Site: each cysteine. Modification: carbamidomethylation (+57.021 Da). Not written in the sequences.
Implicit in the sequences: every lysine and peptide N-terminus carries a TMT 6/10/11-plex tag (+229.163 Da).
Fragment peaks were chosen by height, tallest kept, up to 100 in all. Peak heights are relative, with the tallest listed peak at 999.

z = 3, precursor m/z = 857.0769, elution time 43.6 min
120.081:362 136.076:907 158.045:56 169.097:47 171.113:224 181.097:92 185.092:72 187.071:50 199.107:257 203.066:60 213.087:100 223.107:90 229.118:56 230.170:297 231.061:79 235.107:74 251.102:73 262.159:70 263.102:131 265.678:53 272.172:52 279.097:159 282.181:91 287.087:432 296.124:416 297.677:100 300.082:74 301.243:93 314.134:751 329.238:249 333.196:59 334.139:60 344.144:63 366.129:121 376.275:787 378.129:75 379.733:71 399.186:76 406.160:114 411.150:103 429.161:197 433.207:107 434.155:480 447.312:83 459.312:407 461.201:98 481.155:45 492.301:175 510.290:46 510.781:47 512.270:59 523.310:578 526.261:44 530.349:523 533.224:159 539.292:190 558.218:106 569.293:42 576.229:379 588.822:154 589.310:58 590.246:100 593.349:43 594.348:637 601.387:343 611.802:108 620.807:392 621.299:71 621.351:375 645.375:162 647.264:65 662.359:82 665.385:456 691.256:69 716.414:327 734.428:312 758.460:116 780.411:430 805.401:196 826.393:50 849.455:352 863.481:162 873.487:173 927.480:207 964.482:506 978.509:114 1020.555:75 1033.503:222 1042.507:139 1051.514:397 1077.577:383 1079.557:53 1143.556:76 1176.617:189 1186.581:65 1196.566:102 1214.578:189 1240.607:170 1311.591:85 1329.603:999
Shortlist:
- VYELDDSYDPTDFDAAM[+15.9949]K, probability 99%
PTMs: oxidation on M17; Elemental formula: C108[13C]8H171N21[15N]2O40S; Calculated mass: 2568.1983 Da; Cleavages seen: 16 of 17
Peak identities: 120.081 [imm(F)], 136.076 [imm(Y)], 171.113 [internal-PT-CO], 181.097 [internal-PT-H2O], 185.092 [internal-DP-CO], 187.071 [internal-DA], 199.107 [internal-PT], 203.066 [internal-DS], 213.087 [internal-DP], 223.107 [internal-SY-CO], 229.118 [internal-LD], 230.170 [tag ion], 231.061 [internal-DD], 235.107 [internal-DF-CO], 251.102 [internal-SY], 262.159 [y2++], 263.102 [internal-DF], 265.678 [y3-CH4SO++], 279.097 [internal-YD], 296.124 [internal-DPT-H2O], 297.677 [y3++], 301.243 [a1], 314.134 [internal-DPT], 329.238 [b1], 333.196 [y4++], 334.139 [internal-FDA], 344.144 [internal-LDD], 366.129 [internal-DSY], 376.275 [y1], 378.129 [internal-DFD], 429.161 [internal-DPTD], 459.312 [y2-CH4SO], 461.201 [internal-PTDF], 481.155 [internal-DDSY], 492.301 [b2], 523.310 [y2], 530.349 [y3-CH4SO], 576.229 [internal-PTDFD], 593.349 [a3], 594.348 [y3], 601.387 [y4-CH4SO], 611.802 [y9-H2O++], 620.807 [y9++], 647.264 [internal-PTDFDA], 665.385 [y4], 716.414 [b4-H2O], 734.428 [b4], 780.411 [y5], 849.455 [b5], 863.481 [y6-CH4SO], 927.480 [y6], 964.482 [b6], 978.509 [y7-CH4SO], 1033.503 [b7-H2O], 1042.507 [y7], 1051.514 [b7], 1079.557 [y8-CH4SO], 1143.556 [y8], 1186.581 [a8], 1196.566 [b8-H2O], 1214.578 [b8], 1240.607 [y9], 1311.591 [b9-H2O], 1329.603 [b9]

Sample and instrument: Species of origin: Oceanidesulfovibrio marinus. Sample details: run type: fraction series; strain: CS1; material: cells. Peptides were generated by digestion with trypsin. The instrument was Q Exactive Plus, and the fragmentation method was HCD.